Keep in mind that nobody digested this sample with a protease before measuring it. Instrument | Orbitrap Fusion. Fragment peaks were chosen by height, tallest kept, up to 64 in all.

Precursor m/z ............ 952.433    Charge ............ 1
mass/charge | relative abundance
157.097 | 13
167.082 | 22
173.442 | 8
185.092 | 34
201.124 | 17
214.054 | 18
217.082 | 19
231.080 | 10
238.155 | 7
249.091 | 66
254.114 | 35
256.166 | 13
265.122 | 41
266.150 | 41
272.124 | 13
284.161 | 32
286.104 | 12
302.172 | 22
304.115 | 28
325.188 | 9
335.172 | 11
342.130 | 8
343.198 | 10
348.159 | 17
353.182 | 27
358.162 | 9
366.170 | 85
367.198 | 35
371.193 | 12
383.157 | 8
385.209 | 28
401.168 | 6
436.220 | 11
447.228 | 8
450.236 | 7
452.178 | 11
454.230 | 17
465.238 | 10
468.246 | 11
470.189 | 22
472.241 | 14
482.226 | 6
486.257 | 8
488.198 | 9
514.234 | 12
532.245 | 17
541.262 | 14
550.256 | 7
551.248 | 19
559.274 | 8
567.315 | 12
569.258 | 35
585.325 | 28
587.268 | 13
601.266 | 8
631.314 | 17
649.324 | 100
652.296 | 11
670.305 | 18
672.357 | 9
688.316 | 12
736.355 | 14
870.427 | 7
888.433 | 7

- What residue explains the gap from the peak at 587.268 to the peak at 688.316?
  The residue matching the gap of 101.048 is threonine (T), residue mass 101.048.

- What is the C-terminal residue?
  The residue is valine (V).

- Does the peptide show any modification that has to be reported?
  Yes, it bears oxidation on M8.

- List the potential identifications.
  #1 SESPSVTM[+15.9949]V, 0.99

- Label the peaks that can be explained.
  - 649.324: y6
- 366.170: y3
- 266.150: int PSV-H2O
- 265.122: y2
- 254.114: int SPS-H2O
- 569.258: b6-H2O
- 284.161: int PSV
- 304.115: b3
- 385.209: int PSVT
- 585.325: y6-CH4SO
- 302.172: y3-CH4SO
- 470.189: b5-H2O
- 217.082: b2
- 670.305: b7-H2O
- 532.245: int PSVTM[+15.9949]
- 631.314: y6-H2O
- 201.124: y2-CH4SO
- 348.159: y3-H2O
- 736.355: y7
- 587.268: b6
- 272.124: int SPS
- 371.193: int SPSV
- 688.316: b7
- 465.238: y4
- 488.198: b5
- 672.357: y7-CH4SO
- 559.274: a6
- 447.228: y4-H2O
- 383.157: b4-H2O
- 888.433: prec-CH4SO
- 401.168: b4